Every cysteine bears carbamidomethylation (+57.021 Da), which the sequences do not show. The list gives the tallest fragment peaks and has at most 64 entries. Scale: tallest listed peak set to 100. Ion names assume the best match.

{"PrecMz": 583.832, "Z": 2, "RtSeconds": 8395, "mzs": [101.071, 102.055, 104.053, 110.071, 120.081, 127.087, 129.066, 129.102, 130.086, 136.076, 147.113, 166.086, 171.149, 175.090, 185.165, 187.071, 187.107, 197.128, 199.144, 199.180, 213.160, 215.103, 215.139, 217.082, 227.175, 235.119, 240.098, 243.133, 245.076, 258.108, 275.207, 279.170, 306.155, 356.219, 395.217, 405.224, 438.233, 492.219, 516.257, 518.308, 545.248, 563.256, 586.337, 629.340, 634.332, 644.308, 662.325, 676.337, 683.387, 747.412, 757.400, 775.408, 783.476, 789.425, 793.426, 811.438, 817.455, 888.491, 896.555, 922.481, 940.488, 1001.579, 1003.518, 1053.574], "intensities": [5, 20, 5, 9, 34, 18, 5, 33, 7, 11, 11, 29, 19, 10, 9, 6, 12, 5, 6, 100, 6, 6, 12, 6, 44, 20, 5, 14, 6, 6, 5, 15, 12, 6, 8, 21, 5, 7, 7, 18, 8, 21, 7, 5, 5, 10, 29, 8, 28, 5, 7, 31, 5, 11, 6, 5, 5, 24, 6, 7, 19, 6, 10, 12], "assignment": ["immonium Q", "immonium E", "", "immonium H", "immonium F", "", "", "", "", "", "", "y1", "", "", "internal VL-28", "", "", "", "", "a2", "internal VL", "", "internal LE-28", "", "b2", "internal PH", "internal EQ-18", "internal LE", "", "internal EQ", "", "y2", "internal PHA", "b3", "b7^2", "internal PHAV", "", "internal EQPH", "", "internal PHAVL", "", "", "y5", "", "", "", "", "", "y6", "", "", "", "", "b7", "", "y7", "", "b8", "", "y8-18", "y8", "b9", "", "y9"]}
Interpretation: ILEQPHAVLF
Confidence: 99%
Calculated mass: 1165.6495 Da | Bond coverage: 8 of 9 | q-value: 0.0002 | Protein: Ubiquitin carboxyl-terminal hydrolase CYLD (CYLD, Q9NQC7) | Protein positions: 74-83 | Protein's organism: Homo sapiens | Cleavage: one end was not made by the enzyme | Stretches of unproven order: H6-A7

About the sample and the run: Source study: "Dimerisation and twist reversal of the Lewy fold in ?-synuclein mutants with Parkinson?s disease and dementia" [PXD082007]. The sample analysed here came from Homo sapiens. Sample details: material: brain; extract: sarkosyl-insoluble fraction; method: label-free LC-MS/MS, Q Exactive Plus. Protein digestion was performed with trypsin. The technique used to fragment the peptides was HCD.